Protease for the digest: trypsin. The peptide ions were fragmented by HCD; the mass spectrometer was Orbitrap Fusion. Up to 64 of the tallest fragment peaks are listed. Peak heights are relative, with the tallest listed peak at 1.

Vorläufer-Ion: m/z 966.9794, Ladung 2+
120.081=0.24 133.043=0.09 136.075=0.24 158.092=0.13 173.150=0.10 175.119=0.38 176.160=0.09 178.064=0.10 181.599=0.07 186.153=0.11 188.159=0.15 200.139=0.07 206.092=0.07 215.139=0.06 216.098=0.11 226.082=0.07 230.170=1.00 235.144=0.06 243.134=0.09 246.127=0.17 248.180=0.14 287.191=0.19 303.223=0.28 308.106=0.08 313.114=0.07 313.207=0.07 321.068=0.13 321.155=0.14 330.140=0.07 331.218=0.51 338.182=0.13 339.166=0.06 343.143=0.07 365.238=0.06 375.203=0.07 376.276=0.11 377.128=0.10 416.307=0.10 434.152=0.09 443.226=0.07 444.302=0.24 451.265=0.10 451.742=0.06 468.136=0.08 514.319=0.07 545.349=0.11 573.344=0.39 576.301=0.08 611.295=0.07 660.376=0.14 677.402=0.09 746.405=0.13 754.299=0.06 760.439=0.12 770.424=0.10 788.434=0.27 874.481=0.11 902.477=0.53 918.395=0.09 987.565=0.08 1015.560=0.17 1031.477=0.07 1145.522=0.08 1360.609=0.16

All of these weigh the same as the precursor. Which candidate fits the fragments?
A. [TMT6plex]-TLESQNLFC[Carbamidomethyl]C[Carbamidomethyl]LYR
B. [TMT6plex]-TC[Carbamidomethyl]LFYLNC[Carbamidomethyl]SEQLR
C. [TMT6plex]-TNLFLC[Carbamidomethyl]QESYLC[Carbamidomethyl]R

Best fit: A
The number of matched b and y ions is 15 for A, 2 for B and 3 for C.

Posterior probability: 0.99
What each peak is: 230.170: intact tag, 902.477: b6, 331.218: b1, 573.344: b3, 175.119: y1, 303.223: a1, 788.434: b5, 444.302: b2, 120.081: imm(F), 136.075: imm(Y), 1015.560: b7, 1360.609: y10, 321.155: y2-NH3, 660.376: b4, 321.068: internal C[Carbamidomethyl]C[Carbamidomethyl], 338.182: y2, 158.092: y1-NH3, 760.439: a5, 545.349: a3, 874.481: a6, 216.098: internal SQ, 451.265: y3, 770.424: b5-H2O, 416.307: a2, 434.152: internal C[Carbamidomethyl]C[Carbamidomethyl]L, 133.043: imm(C(cam)), 918.395: y6, 243.134: internal LE, 1145.522: y8, 468.136: internal FC[Carbamidomethyl]C[Carbamidomethyl], 308.106: internal FC[Carbamidomethyl], 987.565: a7, 330.140: internal SQN, 443.226: internal SQNL, 1031.477: y7, 611.295: y4, 375.203: internal NLF, 754.299: y5-NH3, 215.139: internal LE-CO